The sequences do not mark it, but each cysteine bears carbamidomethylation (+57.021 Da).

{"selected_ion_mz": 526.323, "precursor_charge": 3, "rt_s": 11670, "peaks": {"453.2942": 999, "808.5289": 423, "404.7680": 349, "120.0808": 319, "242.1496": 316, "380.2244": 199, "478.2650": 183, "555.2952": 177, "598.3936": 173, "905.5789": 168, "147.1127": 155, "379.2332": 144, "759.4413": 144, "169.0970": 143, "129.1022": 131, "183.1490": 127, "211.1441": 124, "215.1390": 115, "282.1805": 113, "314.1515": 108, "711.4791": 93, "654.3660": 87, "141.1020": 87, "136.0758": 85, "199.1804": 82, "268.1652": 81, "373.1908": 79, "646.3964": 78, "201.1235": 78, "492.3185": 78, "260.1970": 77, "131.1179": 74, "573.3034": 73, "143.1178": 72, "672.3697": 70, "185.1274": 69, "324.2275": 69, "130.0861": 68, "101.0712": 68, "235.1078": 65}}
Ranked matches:
1. LQMVTVPPIAPGILK, 0.99
Formula: C74H129N17O18S; Backbone bonds with an ion: 9 of 14; Protein: Protein DOP1B (DOP1B, Q9Y3R5); Species: Homo sapiens; Observed mass: 1575.947 Da; Order not fixed by the main ion series: L1-Q2, V4-T5, A10-I13
Matched peaks: 147.1127 = y(1), 260.1970 = y(2), 598.3936 = y(6), 711.4791 = y(7), 808.5289 = y(8), 404.7680 = y(8) 2+, 905.5789 = y(9), 453.2942 = y(9) 2+, 242.1496 = b(2), 373.1908 = b(3), 573.3034 = b(5), 672.3697 = b(6), 129.1022 = y(1)-H2O, 130.0861 = y(1)-NH3, 555.2952 = b(5)-H2O, 654.3660 = b(6)-H2O, 141.1020 = int(AP-CO), 169.0970 = int(AP), 183.1490 = int(PI-CO), 185.1274 = int(IA), 201.1235 = int(VT), 211.1441 = int(PI), 268.1652 = int(PGI), 282.1805 = int(PIA), 379.2332 = int(PPIA), 101.0712 = Q immonium

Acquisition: Species sampled: Homo sapiens. Experimental condition: material: prostate tissue (FFPE); method: Super-SILAC spike-in, Q Exactive; extract: whole cell protein extract, FASP, SAX fractionated. The digestion used trypsin. Which fragmentation method? HCD.